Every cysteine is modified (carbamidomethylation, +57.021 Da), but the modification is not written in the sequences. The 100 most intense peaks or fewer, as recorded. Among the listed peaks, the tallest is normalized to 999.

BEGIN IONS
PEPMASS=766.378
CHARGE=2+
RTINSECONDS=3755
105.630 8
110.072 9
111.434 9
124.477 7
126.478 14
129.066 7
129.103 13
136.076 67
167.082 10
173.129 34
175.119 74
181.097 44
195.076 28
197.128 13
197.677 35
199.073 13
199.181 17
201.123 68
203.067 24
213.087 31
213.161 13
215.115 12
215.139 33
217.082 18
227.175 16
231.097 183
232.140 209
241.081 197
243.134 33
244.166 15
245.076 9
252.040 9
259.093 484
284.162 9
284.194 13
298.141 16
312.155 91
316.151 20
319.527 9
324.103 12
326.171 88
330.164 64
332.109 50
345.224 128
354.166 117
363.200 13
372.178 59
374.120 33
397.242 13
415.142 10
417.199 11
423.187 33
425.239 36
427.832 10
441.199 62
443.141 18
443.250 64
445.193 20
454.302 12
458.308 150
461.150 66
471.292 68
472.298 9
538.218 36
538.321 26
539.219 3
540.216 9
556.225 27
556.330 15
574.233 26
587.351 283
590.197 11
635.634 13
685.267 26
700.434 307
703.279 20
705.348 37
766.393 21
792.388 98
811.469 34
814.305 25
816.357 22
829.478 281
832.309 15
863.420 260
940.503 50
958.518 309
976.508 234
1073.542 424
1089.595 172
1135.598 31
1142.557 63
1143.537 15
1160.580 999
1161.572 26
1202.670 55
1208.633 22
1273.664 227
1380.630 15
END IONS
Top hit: EEISDEEIELLGR
Probability correct: 0.99
Chemical formula: C64H106N16O27; Theoretical neutral mass: 1530.7413 Da; Matched intensity: 72%; Bond coverage: 11 of 12; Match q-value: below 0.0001; Neutral mass: 1530.741 Da; Stretches of unproven order: none
Annotation: 175.119 [y1]; 232.140 [y2]; 345.224 [y3]; 458.308 [y4]; 587.351 [y5]; 700.434 [y6]; 829.478 [y7]; 958.518 [y8]; 1073.542 [y9]; 1160.580 [y10]; 1273.664 [y11]; 259.093 [b2]; 372.178 [b3]; 574.233 [b5]; 703.279 [b6]; 832.309 [b7]; 215.115 [y2-NH3]; 811.469 [y7-H2O]; 940.503 [y8-H2O]; 1142.557 [y10-H2O]; 1143.537 [y10-NH3]; 241.081 [b2-H2O]; 354.166 [b3-H2O]; 441.199 [b4-H2O]; 556.225 [b5-H2O]; 685.267 [b6-H2O]; 814.305 [b7-H2O]; 231.097 [a2]; 173.129 [IS-CO internal]; 199.181 [LL-CO internal]; 201.123 [IS internal]; 203.067 [SD internal]; 215.139 [EI-CO internal]; 227.175 [LL internal]; 243.134 [EI internal]; 245.076 [DE internal]; 284.194 [LLG internal]; 298.141 [ISD-H2O internal]; 316.151 [ISD internal]; 332.109 [SDE internal]; 374.120 [DEE internal]; 445.193 [EISD internal]; 461.150 [SDEE internal]
Likely co-fragmented peptide: ESIILIASENVTSR, 2+, precursor 766.42. Ions: 217.082 [b2]; 330.164 [b3]; 363.200 [y3]; 443.250 [b4]; 556.330 [b5]; 705.348 [y6]; 792.388 [y7]; 863.420 [y8]; 976.508 [y9]; 1089.595 [y10]; 1202.670 [y11]

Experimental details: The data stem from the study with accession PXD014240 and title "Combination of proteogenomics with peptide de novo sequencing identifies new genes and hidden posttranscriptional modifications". The sample was sourced from Sordaria macrospora. Recorded for this sample: strain: R19027 (wild type); genotype: wild type; genome: PRJNA391581; material: mycelium; time: 7 days; medium: BMM liquid medium; method: trypsin digestion, pH 8. Enzyme: trypsin.